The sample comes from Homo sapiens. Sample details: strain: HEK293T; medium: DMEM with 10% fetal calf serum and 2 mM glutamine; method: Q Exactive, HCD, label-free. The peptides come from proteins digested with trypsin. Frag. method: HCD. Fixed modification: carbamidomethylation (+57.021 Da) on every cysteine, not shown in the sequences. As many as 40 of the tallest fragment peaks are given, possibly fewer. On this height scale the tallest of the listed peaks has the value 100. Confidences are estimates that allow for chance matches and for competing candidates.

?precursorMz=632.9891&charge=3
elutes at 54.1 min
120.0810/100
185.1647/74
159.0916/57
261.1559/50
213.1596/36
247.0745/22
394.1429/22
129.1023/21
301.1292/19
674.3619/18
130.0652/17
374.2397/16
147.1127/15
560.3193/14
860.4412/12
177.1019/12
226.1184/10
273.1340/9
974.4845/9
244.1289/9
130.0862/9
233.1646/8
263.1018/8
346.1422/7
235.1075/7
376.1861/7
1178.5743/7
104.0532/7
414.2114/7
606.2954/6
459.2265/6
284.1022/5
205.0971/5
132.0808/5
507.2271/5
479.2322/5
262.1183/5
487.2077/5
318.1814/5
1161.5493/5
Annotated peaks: 104.0532 M immonium, 120.0810 F immonium, 129.1023 y1-H2O, 130.0862 y1-NH3, 147.1127 y1, 159.0916 W immonium, 177.1019 int(GF-CO), 185.1647 a2, 205.0971 int(GF), 213.1596 b2, 235.1075 int(DF-CO), 244.1289 y2-NH3, 247.0745 int(MD), 261.1559 y2, 262.1183 int(FN), 263.1018 int(DF), 273.1340 int(NW-CO), 301.1292 int(NW), 318.1814 int(FLG), 346.1422 int(VMD), 374.2397 y3, 376.1861 int(DFL), 394.1429 int(MDF), 414.2114 int(NWI), 459.2265 b4, 479.2322 y7-NH3^2, 487.2077 int(WNW), 507.2271 int(MDFL), 560.3193 y4, 606.2954 b5, 674.3619 y5, 860.4412 y6, 974.4845 y7, 1161.5493 y9-NH3, 1178.5743 y9
Assignment: IVMDFLGFNWNWINK
Confidence in the match: 99%
Runners-up: nothing close
Mods: none | Calculated monoisotopic mass: 1895.9393 Da | Intensity explained: 93% | Taxon: Homo sapiens | Observed mass: 1895.945 Da